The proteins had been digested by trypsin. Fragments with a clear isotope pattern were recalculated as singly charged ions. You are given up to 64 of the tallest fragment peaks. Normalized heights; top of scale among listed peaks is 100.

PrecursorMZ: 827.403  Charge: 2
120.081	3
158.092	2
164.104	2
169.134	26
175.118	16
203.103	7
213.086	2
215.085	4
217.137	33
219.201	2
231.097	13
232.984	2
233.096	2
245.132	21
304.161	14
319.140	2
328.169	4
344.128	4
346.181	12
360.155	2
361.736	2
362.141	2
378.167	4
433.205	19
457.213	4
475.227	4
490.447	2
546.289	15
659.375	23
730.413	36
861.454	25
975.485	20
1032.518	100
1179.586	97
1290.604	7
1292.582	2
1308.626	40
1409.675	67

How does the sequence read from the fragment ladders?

Converting the precursor at m/z 827.403 (2+) to neutral mass gives 1652.791 Da.

The y-ion series, read from the C-terminus, with a start of 19.018 (water plus a proton):
y1 175.118: +156.100 = R
y2 304.161: +129.043 = E
y3 433.205: +129.044 = E
y4 546.289: +113.084 = L/I
y5 659.375: +113.086 = L/I
y6 730.413: +71.038 = A
y7 861.454: +131.041 = M
y8 975.485: +114.031 = N
y9 1032.518: +57.033 = G
y10 1179.586: +147.068 = F
y11 1308.626: +129.040 = E
y12 1409.675: +101.049 = T
Subtracting the last y ion from MH+: 244.12 = a gap that could be F + P, or L/I + M

The b series goes from the N-terminus, and its starting value is a proton (1.007):
b2 245.132: +244.125 = a gap that could be F + P, or L/I + M
b3 346.181: +101.049 = T
b4 475.227: +129.046 = E

These steps get as far as {244.125}TEFGNMALLEER, leaving the gaps open. L is written for L/I.

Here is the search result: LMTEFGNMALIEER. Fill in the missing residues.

The gap of 244.125 is LM, calculated 244.125.
Peptide mass: 1652.790 Da (calculated).

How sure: high
Fragment ions:
120.08 imm. F
158.09 y1-NH3+
175.12 y1+
203.10 int. TE-CO
213.09 int. TE-H2O
215.09 int. MT-H2O
217.14 a2+
231.10 int. TE
233.10 int. MT
245.13 b2+
304.16 y2+
319.14 int. FGN
328.17 b3-H2O+
344.13 int. MTE-H2O
346.18 b3+
360.16 int. TEF-H2O
362.14 int. MTE
378.17 int. TEF
433.21 y3+
457.21 b4-H2O+
475.23 b4+
546.29 y4+
659.38 y5+
730.41 y6+
861.45 y7+
975.49 y8+
1032.52 y9+
1179.59 y10+
1290.60 y11-H2O+
1308.63 y11+
1409.68 y12+